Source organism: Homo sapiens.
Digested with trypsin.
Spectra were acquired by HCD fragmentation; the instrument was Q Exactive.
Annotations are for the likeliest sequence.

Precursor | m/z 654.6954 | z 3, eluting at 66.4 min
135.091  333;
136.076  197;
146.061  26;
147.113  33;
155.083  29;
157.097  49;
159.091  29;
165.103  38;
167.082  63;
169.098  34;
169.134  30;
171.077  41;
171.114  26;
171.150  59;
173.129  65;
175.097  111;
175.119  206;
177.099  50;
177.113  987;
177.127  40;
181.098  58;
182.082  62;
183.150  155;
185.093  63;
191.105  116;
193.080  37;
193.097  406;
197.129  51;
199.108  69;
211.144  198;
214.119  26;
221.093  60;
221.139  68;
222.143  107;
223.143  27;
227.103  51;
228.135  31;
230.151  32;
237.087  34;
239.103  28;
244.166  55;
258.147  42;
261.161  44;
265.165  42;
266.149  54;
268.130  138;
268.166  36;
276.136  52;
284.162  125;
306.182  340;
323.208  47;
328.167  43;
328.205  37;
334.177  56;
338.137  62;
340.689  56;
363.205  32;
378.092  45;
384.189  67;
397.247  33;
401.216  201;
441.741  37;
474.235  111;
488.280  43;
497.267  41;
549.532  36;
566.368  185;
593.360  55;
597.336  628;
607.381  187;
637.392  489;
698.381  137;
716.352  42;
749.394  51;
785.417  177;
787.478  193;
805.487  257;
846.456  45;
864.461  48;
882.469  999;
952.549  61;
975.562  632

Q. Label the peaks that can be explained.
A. 175.119 is y1+ +R, 401.216 is y3+ +PE, 597.336 is y5+ +PV, 698.381 is y6+ +T, 785.417 is y7+ +S, 882.469 is y8+ +P, 441.741 is y8++, 211.144 is b2+ +IP, 607.381 is b6+, 805.487 is b8+ +PT, 952.549 is b9+ +F, 384.189 is y3-NH3+, 340.689 is y6-H2O++, 864.461 is y8-H2O+, 787.478 is b8-H2O+, 183.150 is a2+, 266.149 is internal-PSV-H2O, 284.162 is internal-PSV, 397.247 is internal-IPSV, 474.235 is internal-PTFQ

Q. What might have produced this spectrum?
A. IPIPSVPTFQPSTPVPER, 99%

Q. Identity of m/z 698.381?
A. For m/z 698.381, the assignment is y6+: the last 6 residues (TPVPER), charge 1+.

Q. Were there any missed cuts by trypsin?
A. No site was missed.

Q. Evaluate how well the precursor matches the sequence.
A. Error in ppm: +1.1 (calculated m/z 654.6947).